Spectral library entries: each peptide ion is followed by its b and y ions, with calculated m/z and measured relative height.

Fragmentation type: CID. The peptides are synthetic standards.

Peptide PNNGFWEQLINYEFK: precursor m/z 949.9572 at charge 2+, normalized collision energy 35
1369.679|100 <y10>, 700.330|90 <y5>, 1183.599|72 <y9>, 813.414|54 <y6>
1054.557|48 <y8>, 926.498|43 <y7>, 1199.584|38 <b10>, 1573.769|25 <y12>
1605.733|25 <b13>, 586.287|24 <y4>, 787.388|21 <y12(2+)>, 1086.500|21 <b9>
1687.812|21 <y13>, 845.358|19 <b7>, 1516.747|17 <y11>, 294.181|16 <y2>
1313.627|16 <b11>, 973.416|13 <b8>, 1476.691|13 <b12>, 423.224|11 <y3>
716.315|9 <b6>, 530.236|8 <b5>, 844.409|8 <y13(2+)>, 1752.802|8 <b14>
326.146|5 <b3>, 901.431|5 <y14(2+)>, 383.167|3 <b4>, 685.343|3 <y10(2+)>
758.877|1 <y11(2+)>, 1801.854|1 <y14>

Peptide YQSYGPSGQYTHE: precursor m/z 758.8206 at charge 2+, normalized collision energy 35
1225.512|100 <y11>, 975.417|94 <y9>, 918.395|61 <y8>, 1138.480|49 <y10>
685.294|38 <b12(2+)>, 292.129|36 <b2>, 734.310|20 <y6>, 379.161|13 <b3>
613.260|9 <y11(2+)>, 677.289|8 <y5>, 549.230|7 <y4>, 599.246|7 <b5>
696.299|7 <b6>, 968.411|6 <b9>, 542.225|5 <b4>, 367.659|4 <y6(2+)>
386.167|4 <y3>, 459.701|4 <y8(2+)>, 569.744|3 <y10(2+)>, 1131.474|3 <b10>
783.331|1 <b7>

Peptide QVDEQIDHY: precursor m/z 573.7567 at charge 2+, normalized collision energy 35
547.251|100 <y4>, 434.167|93 <y3>, 675.310|53 <y5>, 919.379|47 <y7>
460.193|27 <y7(2+)>, 319.140|13 <y2>, 483.220|13 <b8(2+)>, 804.352|13 <y6>
228.134|7 <b2>

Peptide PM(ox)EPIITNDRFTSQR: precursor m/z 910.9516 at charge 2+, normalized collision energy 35
724.386|100 <y12(2+)>, 794.427|46 <y6>, 1027.476|20 <b9>, 638.326|15 <y5>
788.908|9 <y13(2+)>, 697.359|5 <b6>, 862.425|5 <y14(2+)>, 1431.694|5 <b12>
374.138|4 <b3>, 716.350|4 <b12(2+)>, 1646.784|4 <b14>, 491.257|3 <y4>
798.407|3 <b7>, 390.210|2 <y3>, 584.275|2 <b5>, 619.318|2 <y10(2+)>
1124.544|2 <y9>, 1183.578|2 <b10>, 1237.628|1 <y10>